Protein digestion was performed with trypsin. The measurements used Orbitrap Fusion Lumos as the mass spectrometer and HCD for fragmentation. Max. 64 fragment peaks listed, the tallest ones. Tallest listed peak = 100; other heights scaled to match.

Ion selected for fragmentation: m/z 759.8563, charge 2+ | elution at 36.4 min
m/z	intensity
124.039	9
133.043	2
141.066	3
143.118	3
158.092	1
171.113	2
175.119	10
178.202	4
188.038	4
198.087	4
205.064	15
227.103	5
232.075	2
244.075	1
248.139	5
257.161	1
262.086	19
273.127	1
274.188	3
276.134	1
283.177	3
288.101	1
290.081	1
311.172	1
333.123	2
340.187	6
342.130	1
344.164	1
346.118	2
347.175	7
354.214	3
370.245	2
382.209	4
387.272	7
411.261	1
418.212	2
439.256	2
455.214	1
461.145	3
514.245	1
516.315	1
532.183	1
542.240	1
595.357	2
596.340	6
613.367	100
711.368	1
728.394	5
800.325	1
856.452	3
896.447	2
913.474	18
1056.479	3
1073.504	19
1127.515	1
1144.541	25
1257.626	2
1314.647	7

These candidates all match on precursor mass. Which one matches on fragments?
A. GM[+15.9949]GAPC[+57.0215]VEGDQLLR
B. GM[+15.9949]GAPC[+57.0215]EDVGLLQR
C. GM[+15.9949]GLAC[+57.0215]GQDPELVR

C

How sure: very strong, 99%
Matched peaks: 133.043 = Imm-C(cam), 141.066 = b2-CH4SO, 143.118 = internal GL-CO, 158.092 = y1-NH3, 171.113 = internal GL, 175.119 = y1, 198.087 = b3-CH4SO, 205.064 = b2, 227.103 = internal PE, 232.075 = internal AC[+57.0215], 244.075 = b3-H2O, 257.161 = y2-NH3, 262.086 = b3, 274.188 = y2, 311.172 = b4-CH4SO, 340.187 = internal PEL, 342.130 = internal DPE, 346.118 = internal C[+57.0215]GQ, 370.245 = y3-NH3, 382.209 = b5-CH4SO, 387.272 = y3, 439.256 = internal PELV, 455.214 = internal DPEL, 461.145 = internal C[+57.0215]GQD, 516.315 = y4, 542.240 = b6-CH4SO, 595.357 = y5-H2O, 596.340 = y5-NH3, 613.367 = y5, 711.368 = y6-NH3, 728.394 = y6, 856.452 = y7, 896.447 = y8-NH3, 913.474 = y8, 1056.479 = y9-NH3, 1073.504 = y9, 1127.515 = y10-NH3, 1144.541 = y10, 1257.626 = y11, 1314.647 = y12